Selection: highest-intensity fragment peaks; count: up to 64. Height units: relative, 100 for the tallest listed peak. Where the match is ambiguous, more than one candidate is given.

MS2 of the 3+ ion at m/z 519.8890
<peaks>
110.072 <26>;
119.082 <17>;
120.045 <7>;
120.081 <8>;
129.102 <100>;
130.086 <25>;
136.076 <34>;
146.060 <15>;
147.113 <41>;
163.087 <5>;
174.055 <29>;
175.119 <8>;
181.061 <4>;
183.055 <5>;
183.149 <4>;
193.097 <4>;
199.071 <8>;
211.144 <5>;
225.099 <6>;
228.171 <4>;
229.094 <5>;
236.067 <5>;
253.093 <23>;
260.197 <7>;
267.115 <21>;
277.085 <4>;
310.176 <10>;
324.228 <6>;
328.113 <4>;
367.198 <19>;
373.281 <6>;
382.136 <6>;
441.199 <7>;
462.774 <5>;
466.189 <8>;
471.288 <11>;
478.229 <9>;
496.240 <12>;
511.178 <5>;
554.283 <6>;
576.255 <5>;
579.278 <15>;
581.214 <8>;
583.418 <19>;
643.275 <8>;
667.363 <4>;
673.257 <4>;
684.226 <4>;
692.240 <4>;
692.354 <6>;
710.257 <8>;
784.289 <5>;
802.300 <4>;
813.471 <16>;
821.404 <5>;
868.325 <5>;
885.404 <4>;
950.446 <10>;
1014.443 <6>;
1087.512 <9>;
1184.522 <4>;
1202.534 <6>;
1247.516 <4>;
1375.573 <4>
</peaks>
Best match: TW[Trp->Kynurenin]DHEELM[Oxidation]EGYK - 0.85
Modifications: oxidation to kynurenine on W2 and oxidation on M8 | Monoisotopic mass: 1556.6453 Da | Share of listed intensity explained: 52% | Backbone bonds with an ion: 9 of 11 | Neutral mass: 1556.645 Da | Residues the ladder does not order: T1-D3
What each peak is: y(1) (147.113) | y(2) (310.176) | y(3) (367.198) | y(4) (496.240) | y(5) (643.275) | y(7) (885.404) | y(8) (1014.443) | y(9)^2 (576.255) | b(5) (673.257) | b(6) (802.300) | y(1)-18 (129.102) | y(1)-17 (130.086) | y(4)-18 (478.229) | y(5)-64 (579.278) | y(7)-64 (821.404) | y(8)-64 (950.446) | y(9)-64 (1087.512) | y(10)-64 (1202.534) | b(6)-18 (784.289) | int. DHE (382.136) | int. DHEE (511.178) | imm. H (110.072) | imm. Y (136.076)

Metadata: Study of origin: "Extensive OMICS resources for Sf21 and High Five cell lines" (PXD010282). Species in the dataset: Spodoptera frugiperda and Trichoplusia ni. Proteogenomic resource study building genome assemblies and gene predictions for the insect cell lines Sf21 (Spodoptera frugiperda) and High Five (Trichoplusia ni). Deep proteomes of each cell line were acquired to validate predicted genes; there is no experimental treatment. Sample conditions: strain: Sf21; material: cells; extract: tryptic peptides, high pH reversed-phase prefractionated; method: MaxQuant Andromeda peak list, HCD FTMS. Protease used: trypsin. The peak lists were processed by MaxQuant, which moves fragments of known charge to their 1+ m/z.